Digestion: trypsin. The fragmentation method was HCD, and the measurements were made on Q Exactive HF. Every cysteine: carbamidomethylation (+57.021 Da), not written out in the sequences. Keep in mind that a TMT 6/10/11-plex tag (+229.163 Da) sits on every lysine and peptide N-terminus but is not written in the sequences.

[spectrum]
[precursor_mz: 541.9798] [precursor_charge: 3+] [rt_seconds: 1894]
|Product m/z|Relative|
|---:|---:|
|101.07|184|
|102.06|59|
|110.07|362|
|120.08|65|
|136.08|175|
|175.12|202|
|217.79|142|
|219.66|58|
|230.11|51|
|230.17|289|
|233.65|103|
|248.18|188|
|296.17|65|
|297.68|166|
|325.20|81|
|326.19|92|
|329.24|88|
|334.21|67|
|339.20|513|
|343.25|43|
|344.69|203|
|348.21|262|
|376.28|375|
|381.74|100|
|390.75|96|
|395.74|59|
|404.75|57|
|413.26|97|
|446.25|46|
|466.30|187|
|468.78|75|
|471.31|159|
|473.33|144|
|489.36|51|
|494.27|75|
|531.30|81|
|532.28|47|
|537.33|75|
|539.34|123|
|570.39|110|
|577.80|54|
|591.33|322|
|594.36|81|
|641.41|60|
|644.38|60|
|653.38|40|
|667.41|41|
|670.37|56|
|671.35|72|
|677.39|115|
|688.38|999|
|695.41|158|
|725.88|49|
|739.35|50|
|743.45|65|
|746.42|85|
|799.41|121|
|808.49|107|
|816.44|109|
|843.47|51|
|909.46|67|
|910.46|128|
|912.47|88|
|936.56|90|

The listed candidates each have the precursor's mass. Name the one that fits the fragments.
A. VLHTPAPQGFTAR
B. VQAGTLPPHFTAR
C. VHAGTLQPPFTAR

VHAGTLQPPFTAR, listed as C.

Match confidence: firm
Annotated peaks:
- 688.38: y6+
- 339.20: b5-H2O++
- 110.07: immonium H
- 591.33: y5+
- 230.17: cleaved tag
- 348.21: b5++
- 344.69: y6++
- 175.12: y1+
- 466.30: b2+
- 101.07: immonium Q
- 297.68: b4++
- 695.41: b5+
- 799.41: y7-NH3+
- 677.39: b5-H2O+
- 816.44: y7+
- 808.49: b6+
- 233.65: b2++
- 936.56: b7+
- 329.24: b1+
- 594.36: b4+
- 537.33: b3+
- 494.27: y4+
- 468.78: b7++
- 671.35: y6-NH3+
- 120.08: immonium F
- 296.17: y5++
- 395.74: b6-H2O++
- 404.75: b6++
- 670.37: y6-H2O+
- 230.11: internal-AGT
- 667.41: a5+